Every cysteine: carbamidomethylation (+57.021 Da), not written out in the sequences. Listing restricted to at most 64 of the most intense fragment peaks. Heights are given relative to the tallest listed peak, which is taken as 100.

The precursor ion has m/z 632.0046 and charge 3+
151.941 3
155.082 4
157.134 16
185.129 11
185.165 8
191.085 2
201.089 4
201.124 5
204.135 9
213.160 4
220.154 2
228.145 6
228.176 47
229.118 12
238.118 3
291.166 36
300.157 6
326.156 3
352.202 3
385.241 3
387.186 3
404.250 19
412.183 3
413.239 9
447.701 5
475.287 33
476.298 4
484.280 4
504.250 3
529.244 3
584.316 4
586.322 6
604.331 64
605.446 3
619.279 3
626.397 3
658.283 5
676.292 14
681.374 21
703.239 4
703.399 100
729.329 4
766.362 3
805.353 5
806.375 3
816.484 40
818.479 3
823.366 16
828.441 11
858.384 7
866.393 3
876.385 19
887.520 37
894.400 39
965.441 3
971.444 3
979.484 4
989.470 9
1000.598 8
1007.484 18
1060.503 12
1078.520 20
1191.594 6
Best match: GPGTSFEFALAIVEALSGK
Probability: 99%
Not ruled out: none in contention
Mods: none
Formula: C87H136N20O27
Theoretical neutral mass: 1892.9884 Da
Mass error: +1.9 ppm
Share of listed intensity explained: 78%
Bond coverage: 12 of 18
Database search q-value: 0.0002
Species: Equus caballus
Observed mass: 1892.992 Da
Interpreted peaks:
- y2, 204.135
- y3, 291.166
- y4, 404.250
- y5, 475.287
- y6, 604.331
- y7, 703.399
- y7++, 352.202
- y8, 816.484
- y9, 887.520
- y10, 1000.598
- b2, 155.082
- b7, 676.292
- b8, 823.366
- b9, 894.400
- b10, 1007.484
- b11, 1078.520
- b12, 1191.594
- y6-H2O, 586.322
- b6-H2O, 529.244
- b7-H2O, 658.283
- b8-H2O, 805.353
- b9-H2O, 876.385
- b10-H2O, 989.470
- b11-H2O, 1060.503
- a10, 979.484
- internal-AL-CO, 157.134
- internal-AL, 185.129
- internal-IV-CO, 185.165
- internal-EA, 201.089
- internal-LS, 201.124
- internal-IV, 213.160
- internal-VE, 229.118
- internal-VEA, 300.157
- internal-AIVE, 413.239

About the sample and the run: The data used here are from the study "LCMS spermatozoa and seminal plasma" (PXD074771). Sample source (organism): Equus caballus. The sample: material: seminal plasma. Digestion protease: trypsin. Data were collected with HCD fragmentation on Q Exactive HF.